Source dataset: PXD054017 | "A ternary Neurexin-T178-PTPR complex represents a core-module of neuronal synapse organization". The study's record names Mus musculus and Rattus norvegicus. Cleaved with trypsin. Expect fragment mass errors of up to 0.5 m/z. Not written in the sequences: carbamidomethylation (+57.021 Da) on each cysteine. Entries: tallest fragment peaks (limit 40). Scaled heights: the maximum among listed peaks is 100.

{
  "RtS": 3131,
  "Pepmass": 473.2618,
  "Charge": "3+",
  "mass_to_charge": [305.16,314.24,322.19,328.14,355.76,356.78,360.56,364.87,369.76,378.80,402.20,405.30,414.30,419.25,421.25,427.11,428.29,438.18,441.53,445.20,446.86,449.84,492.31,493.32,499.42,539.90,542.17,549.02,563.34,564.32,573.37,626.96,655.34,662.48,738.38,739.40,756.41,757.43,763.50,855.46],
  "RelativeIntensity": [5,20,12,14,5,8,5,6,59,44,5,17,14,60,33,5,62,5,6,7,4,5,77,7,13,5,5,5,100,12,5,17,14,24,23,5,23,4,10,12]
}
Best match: [+27.9949]-HGRYLTVAAVFR
Reliability: 80%
Alternative assignments: none
Observed mass: 1416.764 Da
Peak annotations:
- y2, 322.19
- y3, 421.25
- y4, 492.31
- y5, 563.34
- y6, 662.48
- y7, 763.50
- y11^2+, 626.96
- b4, 542.17
- b5, 655.34
- b5^2+, 328.14
- b6, 756.41
- b6^2+, 378.80
- b7, 855.46
- b7^2+, 428.29
- b9^2+, 499.42
- b10^2+, 549.02
- y2-NH3, 305.16
- b6-H2O, 738.38
- b6-H2O^2+, 369.76
- b7-H2O^2+, 419.25
- b10-H2O^2+, 539.90
- y4 iso1, 493.32
- y5 iso1, 564.32
- b6 iso1, 757.43